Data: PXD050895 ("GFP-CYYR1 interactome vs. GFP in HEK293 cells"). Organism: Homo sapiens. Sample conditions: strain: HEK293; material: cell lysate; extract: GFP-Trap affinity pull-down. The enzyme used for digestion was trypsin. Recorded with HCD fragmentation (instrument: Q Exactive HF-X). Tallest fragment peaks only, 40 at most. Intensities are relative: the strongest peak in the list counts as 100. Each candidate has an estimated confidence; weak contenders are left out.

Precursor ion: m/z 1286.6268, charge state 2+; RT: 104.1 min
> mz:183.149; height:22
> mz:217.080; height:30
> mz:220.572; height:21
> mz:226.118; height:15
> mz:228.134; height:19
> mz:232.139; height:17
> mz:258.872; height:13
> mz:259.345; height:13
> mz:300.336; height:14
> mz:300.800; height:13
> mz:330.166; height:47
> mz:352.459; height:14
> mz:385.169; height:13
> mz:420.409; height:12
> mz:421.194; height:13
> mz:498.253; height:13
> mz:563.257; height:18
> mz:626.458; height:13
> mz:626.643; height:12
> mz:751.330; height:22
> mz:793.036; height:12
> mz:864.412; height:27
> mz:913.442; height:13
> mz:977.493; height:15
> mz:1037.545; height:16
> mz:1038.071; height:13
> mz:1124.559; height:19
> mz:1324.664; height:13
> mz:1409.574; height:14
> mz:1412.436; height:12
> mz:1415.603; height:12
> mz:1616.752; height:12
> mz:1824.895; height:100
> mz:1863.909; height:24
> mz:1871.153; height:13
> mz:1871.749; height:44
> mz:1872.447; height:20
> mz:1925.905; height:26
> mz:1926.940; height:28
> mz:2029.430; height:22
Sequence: SELMSVTPNTGMSLFIINFEEGR
Match confidence: 0.90
Other possibilities: n/a
Elemental formula: C112H178N28O37S2 | Precursor mass error: +1.6 ppm | Explained intensity: 39% | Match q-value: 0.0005 | From protein: Fructose-2,6-bisphosphatase TIGAR (TIGAR, Q9NQ88) | Position in protein: 224-246 | Species: Homo sapiens | Stretches of unproven order: S1-E2, M4-V6, P8-M12, S13-L14, N18-E21, G22-R23
What each peak is: 1824.895 = y(16) | 330.166 = b(3) | 217.080 = b(2) | 864.412 = y(7) | 1925.905 = y(17) | 751.330 = y(6) | 1124.559 = y(9) | 232.139 = y(2) | 977.493 = y(8) | 1324.664 = y(11)